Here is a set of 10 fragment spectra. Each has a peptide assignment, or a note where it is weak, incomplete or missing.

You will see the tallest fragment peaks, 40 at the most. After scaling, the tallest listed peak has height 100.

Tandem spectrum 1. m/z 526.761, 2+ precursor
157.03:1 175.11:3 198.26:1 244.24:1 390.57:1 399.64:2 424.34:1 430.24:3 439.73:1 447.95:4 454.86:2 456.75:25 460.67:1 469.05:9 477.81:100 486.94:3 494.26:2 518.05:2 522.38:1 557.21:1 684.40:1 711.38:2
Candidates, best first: no confident match

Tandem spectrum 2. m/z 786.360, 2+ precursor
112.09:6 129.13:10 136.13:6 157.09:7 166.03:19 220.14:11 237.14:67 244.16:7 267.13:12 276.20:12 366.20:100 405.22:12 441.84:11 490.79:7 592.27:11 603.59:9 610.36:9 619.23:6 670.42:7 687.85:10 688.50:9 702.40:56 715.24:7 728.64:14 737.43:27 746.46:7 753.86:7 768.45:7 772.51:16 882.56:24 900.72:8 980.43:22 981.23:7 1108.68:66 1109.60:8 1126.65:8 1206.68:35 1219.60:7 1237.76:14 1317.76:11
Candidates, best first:
#1 VHEPEPT(ph)PTVETR - very high, 98%
Monoisotopic mass: 1570.7029 Da
Intensity explained: 75%
Source protein: Monocarboxylate transporter 8 (SLC16A2, P36021)
Order not fixed by the main ion series: V1-H2, P4-E5, P6-T7, P8-V10, T12-R13
Peak assignments: [(366.20, "b3+"), (237.14, "b2+"), (1108.68, "y10-H3PO4+"), (702.40, "y6+"), (1206.68, "y10+"), (737.43, "p-H3PO4++"), (882.56, "y8-H3PO4+"), (980.43, "y8+"), (772.51, "b7-H3PO4+"), (1237.76, "y11-H3PO4+"), (405.22, "y3+"), (276.20, "y2+"), (220.14, "b2-NH3+"), (441.84, "y8-H3PO4++"), (592.27, "b5+"), (687.85, "y12-H3PO4++"), (157.09, "y1-H2O+"), (981.23, "y8+ isotope"), (490.79, "y8++"), (619.23, "y11-H3PO4++")]

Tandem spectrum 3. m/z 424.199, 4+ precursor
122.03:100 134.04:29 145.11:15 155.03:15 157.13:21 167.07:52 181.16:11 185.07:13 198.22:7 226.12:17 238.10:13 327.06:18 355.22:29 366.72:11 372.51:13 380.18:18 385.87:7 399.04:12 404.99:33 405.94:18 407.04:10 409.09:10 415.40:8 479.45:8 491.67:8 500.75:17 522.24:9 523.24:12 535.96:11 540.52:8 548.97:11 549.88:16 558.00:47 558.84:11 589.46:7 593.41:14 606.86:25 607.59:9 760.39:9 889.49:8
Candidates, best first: none found

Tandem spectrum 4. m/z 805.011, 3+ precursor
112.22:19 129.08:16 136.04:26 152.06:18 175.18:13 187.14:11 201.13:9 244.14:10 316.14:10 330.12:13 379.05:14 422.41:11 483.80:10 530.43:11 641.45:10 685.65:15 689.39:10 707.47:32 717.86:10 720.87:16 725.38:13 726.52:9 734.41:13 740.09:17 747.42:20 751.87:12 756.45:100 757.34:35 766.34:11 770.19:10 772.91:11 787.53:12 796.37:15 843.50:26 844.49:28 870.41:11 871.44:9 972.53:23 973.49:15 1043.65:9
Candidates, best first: no peptide assigned

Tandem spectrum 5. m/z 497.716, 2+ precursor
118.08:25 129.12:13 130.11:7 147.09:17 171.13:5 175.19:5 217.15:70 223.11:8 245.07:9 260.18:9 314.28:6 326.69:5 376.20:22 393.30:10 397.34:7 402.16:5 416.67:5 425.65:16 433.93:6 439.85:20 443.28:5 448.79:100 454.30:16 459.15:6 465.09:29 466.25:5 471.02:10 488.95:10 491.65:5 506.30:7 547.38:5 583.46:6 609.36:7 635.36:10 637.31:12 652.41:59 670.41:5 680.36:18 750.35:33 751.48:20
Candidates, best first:
#1 QDAPAST(ph)PK - moderate, 65%
#2 QDAPAS(ph)TPK - very low, 15%
The site of the modification is ambiguous.
Peak assignments for the first candidate: [(448.79, "p-H3PO4++"), (750.35, "b8-H3PO4+"), (376.20, "y7++"), (680.36, "y6+"), (147.09, "y1+"), (129.12, "y1-H2O+"), (488.95, "p-H2O++"), (433.93, "y8++"), (583.46, "y5+")]

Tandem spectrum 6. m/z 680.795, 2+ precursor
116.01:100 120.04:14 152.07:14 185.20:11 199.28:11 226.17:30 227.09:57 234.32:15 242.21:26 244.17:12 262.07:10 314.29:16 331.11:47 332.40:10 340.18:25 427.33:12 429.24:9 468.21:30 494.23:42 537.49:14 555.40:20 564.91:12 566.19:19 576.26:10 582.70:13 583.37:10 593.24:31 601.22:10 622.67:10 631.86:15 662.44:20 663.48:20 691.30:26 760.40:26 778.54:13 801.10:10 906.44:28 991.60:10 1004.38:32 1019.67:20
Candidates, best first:
#1 NFS(ph)YVSPELQP - very high, 98%
Monoisotopic mass: 1359.5748 Da
Intensity explained: 65%
Source protein: Protein kinase C eta type (PRKCH, P24723)
Order not fixed by the main ion series: N1-F2, Y4-V5, P7-E8, L9-Q10
Peak assignments: [(116.01, "y1+"), (227.09, "y2-NH3+"), (331.11, "b3-H3PO4+"), (494.23, "b4-H3PO4+"), (1004.38, "b8+"), (593.24, "b5-H3PO4+"), (226.17, "y2-H2O+"), (906.44, "b8-H3PO4+"), (691.30, "b5+"), (760.40, "b6-H2O+"), (340.18, "y3-NH3+"), (1019.67, "b9-H3PO4+"), (631.86, "p-H3PO4++"), (234.32, "a2+"), (120.04, "imm(F)"), (778.54, "b6+"), (244.17, "y2+ or b2-H2O+"), (583.37, "y5+"), (262.07, "b2+"), (429.24, "b3+")]

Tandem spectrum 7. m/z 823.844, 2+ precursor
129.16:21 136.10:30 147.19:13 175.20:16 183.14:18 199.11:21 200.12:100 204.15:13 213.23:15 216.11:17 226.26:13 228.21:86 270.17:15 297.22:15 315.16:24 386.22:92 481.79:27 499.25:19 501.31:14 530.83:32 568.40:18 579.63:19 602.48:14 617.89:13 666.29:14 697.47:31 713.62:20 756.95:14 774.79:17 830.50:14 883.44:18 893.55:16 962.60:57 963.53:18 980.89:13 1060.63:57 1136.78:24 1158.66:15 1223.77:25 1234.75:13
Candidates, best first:
#1 NISSSPS(ph)VES(ph)LPGGR - high, 85%
#2 NISSS(ph)PSVES(ph)LPGGR - very low, 10%
The site of the modification is ambiguous.
Monoisotopic mass: 1645.6750 Da
Intensity explained: 53%
Source protein: TBC1 domain family member 5 (TBC1D5, Q92609)
Order not fixed by the main ion series: N1-I2, S4-E9, P12-G14
Peak assignments for the first candidate: [(200.12, "a2+"), (386.22, "y4+"), (228.21, "b2+"), (1060.63, "y10-H3PO4+"), (530.83, "y10-H3PO4++"), (697.47, "y7-H3PO4+"), (315.16, "b3+"), (499.25, "y5+"), (568.40, "y6-H3PO4+ or b6-H2O+"), (883.44, "b9-H3PO4+"), (774.79, "p-H3PO4++"), (175.20, "y1+"), (297.22, "b3-H2O+"), (666.29, "y6+"), (617.89, "y12-H3PO4++")]

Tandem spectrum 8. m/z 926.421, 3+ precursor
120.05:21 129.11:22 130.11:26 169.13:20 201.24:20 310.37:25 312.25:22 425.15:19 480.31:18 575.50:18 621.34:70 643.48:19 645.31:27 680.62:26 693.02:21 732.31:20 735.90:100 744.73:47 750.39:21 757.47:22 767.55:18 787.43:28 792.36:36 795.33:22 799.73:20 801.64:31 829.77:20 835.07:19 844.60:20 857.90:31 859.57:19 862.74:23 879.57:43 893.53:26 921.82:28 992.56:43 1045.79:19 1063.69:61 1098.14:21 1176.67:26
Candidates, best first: none found

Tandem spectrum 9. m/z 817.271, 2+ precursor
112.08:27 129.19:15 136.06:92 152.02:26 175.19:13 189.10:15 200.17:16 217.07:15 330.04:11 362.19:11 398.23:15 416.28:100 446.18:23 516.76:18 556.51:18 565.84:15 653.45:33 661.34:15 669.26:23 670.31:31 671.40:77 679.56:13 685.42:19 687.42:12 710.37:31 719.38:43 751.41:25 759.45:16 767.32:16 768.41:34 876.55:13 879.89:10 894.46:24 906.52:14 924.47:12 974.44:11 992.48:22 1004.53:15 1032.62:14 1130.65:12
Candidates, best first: unidentified

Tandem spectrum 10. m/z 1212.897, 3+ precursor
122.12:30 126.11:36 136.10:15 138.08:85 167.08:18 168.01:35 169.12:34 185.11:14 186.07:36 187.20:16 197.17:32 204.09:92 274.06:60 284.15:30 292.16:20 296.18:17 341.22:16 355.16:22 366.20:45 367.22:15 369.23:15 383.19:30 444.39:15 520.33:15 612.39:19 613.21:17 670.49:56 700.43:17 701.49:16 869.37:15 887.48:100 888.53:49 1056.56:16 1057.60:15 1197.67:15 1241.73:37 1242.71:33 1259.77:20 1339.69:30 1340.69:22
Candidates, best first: none found

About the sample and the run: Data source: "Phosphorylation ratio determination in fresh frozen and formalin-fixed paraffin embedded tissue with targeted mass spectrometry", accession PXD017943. Sample from Homo sapiens. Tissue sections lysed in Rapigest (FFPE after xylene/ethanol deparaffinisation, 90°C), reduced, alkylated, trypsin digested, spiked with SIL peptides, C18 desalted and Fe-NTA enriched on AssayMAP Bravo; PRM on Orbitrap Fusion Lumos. The mass spectrometer used for acquisition was Orbitrap Fusion Lumos. MS2 resolution: low (0.5 m/z tolerance).